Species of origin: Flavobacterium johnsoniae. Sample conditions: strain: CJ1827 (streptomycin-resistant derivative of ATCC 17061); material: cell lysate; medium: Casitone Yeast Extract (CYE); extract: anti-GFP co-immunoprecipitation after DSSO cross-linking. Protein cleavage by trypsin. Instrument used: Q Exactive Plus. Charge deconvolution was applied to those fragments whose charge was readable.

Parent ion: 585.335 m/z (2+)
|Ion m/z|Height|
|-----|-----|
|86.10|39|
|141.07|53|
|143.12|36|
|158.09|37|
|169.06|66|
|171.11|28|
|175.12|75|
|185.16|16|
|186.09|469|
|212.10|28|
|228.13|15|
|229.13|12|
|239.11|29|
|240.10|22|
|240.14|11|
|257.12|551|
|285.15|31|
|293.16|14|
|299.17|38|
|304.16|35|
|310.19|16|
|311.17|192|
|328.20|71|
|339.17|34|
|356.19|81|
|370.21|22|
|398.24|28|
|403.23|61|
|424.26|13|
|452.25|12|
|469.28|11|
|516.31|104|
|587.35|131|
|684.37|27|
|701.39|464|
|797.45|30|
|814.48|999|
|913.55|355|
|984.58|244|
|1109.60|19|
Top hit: ANAVLNALVER (near certain)
Modifications: none; Formula: C50H88N16O16; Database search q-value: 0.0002; Measured neutral mass: 1168.655 Da
Assignments: 86.10 -> imm L/I, 143.12 -> AV-CO internal, 158.09 -> a2, 169.06 -> b2-NH3, 171.11 -> AV internal, 175.12 -> y1, 186.09 -> b2, 228.13 -> LN internal, 229.13 -> a3, 239.11 -> b3-H2O, 240.10 -> b3-NH3, 257.12 -> b3, 285.15 -> NAV internal, 299.17 -> LNA internal, 304.16 -> y2, 328.20 -> a4, 339.17 -> b4-NH3, 356.19 -> b4, 398.24 -> NAVL internal, 403.23 -> y3, 452.25 -> b5-NH3, 469.28 -> b5, 516.31 -> y4, 587.35 -> y5, 684.37 -> y6-NH3, 701.39 -> y6, 797.45 -> y7-NH3, 814.48 -> y7, 913.55 -> y8, 984.58 -> y9